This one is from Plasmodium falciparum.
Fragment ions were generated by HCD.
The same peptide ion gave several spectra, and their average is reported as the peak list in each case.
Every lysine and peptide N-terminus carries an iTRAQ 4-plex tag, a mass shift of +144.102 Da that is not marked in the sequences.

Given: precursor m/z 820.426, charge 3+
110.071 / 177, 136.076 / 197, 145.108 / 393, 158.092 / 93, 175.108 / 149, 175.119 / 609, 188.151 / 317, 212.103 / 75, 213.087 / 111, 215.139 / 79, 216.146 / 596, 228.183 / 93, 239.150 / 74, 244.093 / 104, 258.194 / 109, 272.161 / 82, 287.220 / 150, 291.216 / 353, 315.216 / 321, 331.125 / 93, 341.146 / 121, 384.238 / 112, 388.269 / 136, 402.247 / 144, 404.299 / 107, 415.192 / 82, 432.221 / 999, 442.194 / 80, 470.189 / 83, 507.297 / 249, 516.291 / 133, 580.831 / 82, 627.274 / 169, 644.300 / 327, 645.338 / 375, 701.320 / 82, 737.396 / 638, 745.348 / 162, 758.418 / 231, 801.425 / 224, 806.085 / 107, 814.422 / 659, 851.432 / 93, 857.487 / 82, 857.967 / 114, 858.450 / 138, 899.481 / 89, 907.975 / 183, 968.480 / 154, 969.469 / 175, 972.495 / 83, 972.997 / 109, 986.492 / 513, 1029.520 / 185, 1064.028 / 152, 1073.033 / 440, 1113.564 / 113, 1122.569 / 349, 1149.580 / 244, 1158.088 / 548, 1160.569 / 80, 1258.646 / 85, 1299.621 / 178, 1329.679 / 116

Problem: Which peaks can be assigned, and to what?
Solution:
y1 +R 175.119
y3 +QE 432.221
y5 +PD 644.300
y6 +T 745.348
y8 +QL 986.492
y11 +PTD 1299.621
y14^2 +VRF 851.432
y15^2 +I 907.975
y16^2 +E 972.495
y17^2 +N 1029.520
y18^2 +S 1073.033
y19^2 +V 1122.569
b1 +A 216.146
b2 +V 315.216
b3 +S 402.247
b4 +N 516.291
b5 +E 645.338
b6 +I 758.418
b7 +V 857.487
b8^2 +R 507.297
b9^2 +F 580.831
b12^2 +PTD 737.396
b13^2 +Q 801.425
b14^2 +L 857.967
y1-NH3 158.092
y3-NH3 415.192
y5-NH3 627.274
y8-H2O 968.480
y8-NH3 969.469
y18-H2O^2 1064.028
y19-H2O^2 1113.564
b3-H2O 384.238
b15-H2O^2 899.481
a1 188.151
a2 287.220
prec-H2O^3 814.422
int(PD) 213.087
int(LT) 215.139
int(NE) 244.093
int(SNE) 331.125
int(PDQ) 341.146
int(PTDQ) 442.194
int(PDQE) 470.189
whole tag 145.108
y16^2 isotope 972.997

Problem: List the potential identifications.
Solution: AVSNEIVRFPTDQLTPDQER
Certainty: 99%

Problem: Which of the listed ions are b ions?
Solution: b1, b2, b3, b4, b5, b6, b7, b8, b9, b12, b13 and b14.

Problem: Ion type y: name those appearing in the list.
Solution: y1, y3, y5, y6, y8, y11, y14, y15, y16, y17, y18 and y19.

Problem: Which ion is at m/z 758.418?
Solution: The ion b6 gives the peak at m/z 758.418; it corresponds to the first 6 residues (AVSNEI), charge 1+.